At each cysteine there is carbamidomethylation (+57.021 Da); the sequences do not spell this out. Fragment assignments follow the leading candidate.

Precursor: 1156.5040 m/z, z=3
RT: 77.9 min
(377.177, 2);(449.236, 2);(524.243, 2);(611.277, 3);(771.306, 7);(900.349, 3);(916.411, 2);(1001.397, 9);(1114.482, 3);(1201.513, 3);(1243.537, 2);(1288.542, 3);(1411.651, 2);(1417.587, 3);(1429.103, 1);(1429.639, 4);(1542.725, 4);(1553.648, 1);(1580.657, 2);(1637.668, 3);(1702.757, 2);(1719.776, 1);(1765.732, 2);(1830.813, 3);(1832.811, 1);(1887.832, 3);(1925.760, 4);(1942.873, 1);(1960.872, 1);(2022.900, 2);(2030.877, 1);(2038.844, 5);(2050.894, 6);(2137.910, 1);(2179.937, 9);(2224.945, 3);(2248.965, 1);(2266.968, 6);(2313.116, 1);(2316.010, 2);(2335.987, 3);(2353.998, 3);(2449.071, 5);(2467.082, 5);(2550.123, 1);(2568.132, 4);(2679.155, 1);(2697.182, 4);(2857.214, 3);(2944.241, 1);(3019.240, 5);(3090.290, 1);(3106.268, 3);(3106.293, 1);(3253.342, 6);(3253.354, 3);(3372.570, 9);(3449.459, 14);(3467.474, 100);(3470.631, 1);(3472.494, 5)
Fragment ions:
ion	m/z
y3	377.18
y4	524.24
y5	611.28
y6	771.31
y7	900.35
y8	1001.40
y9	1114.48
y10	1201.51
y11	1288.54
y12	1417.59
y13	1580.66
y14	1637.67
y15	1765.73
y16	1925.76
y17	2038.84
y18	2137.91
y19	2224.95
y26	3019.24
y27	3106.29
y27^2+	1553.65
y28	3253.35
b4	449.24
b11	1243.54
b13	1429.64
b14	1542.73
b15	1702.76
b16	1830.81
b17	1887.83
b18	2050.89
b19	2179.94
b20	2266.97
b21	2354.00
b22	2467.08
b23	2568.13
b24	2697.18
b25	2857.21
b25^2+	1429.10
b26	2944.24
b20-H2O	2248.97
b21-H2O	2335.99
b22-H2O	2449.07
b23-H2O	2550.12
b24-H2O	2679.16
a18	2022.90
precursor	3467.47
Proposed peptide: TIFSPDADHCVSVLCQGYESSLTECSFSDR
Match probability: 99%
Lower-ranked matches: none
Chemical formula: C145H219N39O54S3 | Monoisotopic mass: 3466.4752 Da | Precursor error: +4.3 ppm | Share of listed intensity explained: 82% | Bond coverage: 20 of 29 | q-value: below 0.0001 | Source protein: trypsin (CFI, A0A673W3Y2) | Position in protein: 242-271 | Precursor neutral mass: 3466.490 Da

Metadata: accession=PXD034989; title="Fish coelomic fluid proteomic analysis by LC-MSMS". The proteins underwent trypsin digestion. MS instrument: timsTOF Pro.